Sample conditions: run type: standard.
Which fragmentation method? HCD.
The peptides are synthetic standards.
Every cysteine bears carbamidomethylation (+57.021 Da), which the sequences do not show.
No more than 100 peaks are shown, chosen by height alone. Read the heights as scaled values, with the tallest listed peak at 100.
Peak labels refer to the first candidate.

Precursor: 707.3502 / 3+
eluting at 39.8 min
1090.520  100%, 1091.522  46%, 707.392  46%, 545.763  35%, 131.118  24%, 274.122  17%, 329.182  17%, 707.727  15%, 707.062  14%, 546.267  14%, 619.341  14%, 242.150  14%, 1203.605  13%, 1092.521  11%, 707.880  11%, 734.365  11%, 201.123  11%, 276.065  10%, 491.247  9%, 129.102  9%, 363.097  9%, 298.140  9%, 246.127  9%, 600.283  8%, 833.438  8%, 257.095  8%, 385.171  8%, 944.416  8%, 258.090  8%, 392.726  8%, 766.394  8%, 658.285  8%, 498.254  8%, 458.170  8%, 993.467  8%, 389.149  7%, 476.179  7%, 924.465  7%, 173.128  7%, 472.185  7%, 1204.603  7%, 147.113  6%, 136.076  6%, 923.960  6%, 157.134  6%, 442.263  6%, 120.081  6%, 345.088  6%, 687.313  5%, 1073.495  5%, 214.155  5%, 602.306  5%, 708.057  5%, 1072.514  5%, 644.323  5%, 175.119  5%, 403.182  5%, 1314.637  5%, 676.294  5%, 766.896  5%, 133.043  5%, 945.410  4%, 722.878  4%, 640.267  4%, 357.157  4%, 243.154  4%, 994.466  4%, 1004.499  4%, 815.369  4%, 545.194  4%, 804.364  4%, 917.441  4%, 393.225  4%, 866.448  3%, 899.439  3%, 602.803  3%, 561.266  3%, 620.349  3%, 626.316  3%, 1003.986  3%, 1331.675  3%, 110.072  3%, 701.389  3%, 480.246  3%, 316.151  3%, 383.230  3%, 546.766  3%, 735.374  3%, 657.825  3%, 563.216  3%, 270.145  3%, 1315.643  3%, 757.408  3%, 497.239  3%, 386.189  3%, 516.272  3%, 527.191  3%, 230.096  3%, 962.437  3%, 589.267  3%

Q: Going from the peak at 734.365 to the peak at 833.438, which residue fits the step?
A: The match is valine (V): gap 99.073, residue mass 99.068.

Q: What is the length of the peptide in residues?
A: Number of residues: 18.

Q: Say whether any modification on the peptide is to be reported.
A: Modifications to report: none.

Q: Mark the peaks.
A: 147.113 = y1, 491.247 = y4, 246.127 = y4(2+), 619.341 = y5, 734.365 = y6, 833.438 = y7, 993.467 = y8, 497.239 = y8(2+), 1090.520 = y9, 545.763 = y9(2+), 1203.605 = y10, 602.306 = y10(2+), 1331.675 = y11, 722.878 = y12(2+), 766.394 = y13(2+), 866.448 = y15(2+), 923.960 = y16(2+), 1003.986 = y17(2+), 274.122 = b2, 389.149 = b3, 476.179 = b4, 589.267 = b5, 676.294 = b6, 917.441 = b8, 129.102 = y1-H2O, 1072.514 = y9-H2O, 1073.495 = y9-NH3, 1314.637 = y11-NH3, 657.825 = y11-NH3(2+), 458.170 = b4-H2O, 658.285 = b6-H2O, 561.266 = a5, 173.128 = SL-CO internal, 201.123 = SL internal, 214.155 = LQ-CO internal, 230.096 = PC-CO internal, 242.150 = LQ internal, 258.090 = PC internal, 276.065 = CD internal, 298.140 = DSL-H2O internal, 316.151 = DSL internal, 329.182 = SLQ internal, 345.088 = CDS-H2O internal, 357.157 = PCV internal, 363.097 = CDS internal, 403.182 = DSLS internal, 442.263 = LSLQ internal, 472.185 = PCVD internal, 600.283 = PCVDK internal, 687.313 = PCVDKS internal, 133.043 = immonium C(cam), 243.154 = LQ internal+i, 546.267 = y9(2+)+i, 546.766 = y9(2+)+2i, 602.803 = y10(2+)+i, 620.349 = y5+i, 735.374 = y6+i, 766.896 = y13(2+)+i, 924.465 = y16(2+)+i, 994.466 = y8+i, 1091.522 = y9+i, 1092.521 = y9+2i, 1204.603 = y10+i, 1315.643 = y11-NH3+i

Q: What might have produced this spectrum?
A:
1. LCDSLSLQIPCVDKSQEK - confident

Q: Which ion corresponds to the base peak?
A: Identity of m/z 1090.520: y9 - the last 9 residues (PCVDKSQEK), charge 1+.

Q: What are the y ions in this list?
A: y1, y4, y5, y6, y7, y8, y9, y10, y11, y12, y13, y15, y16 and y17.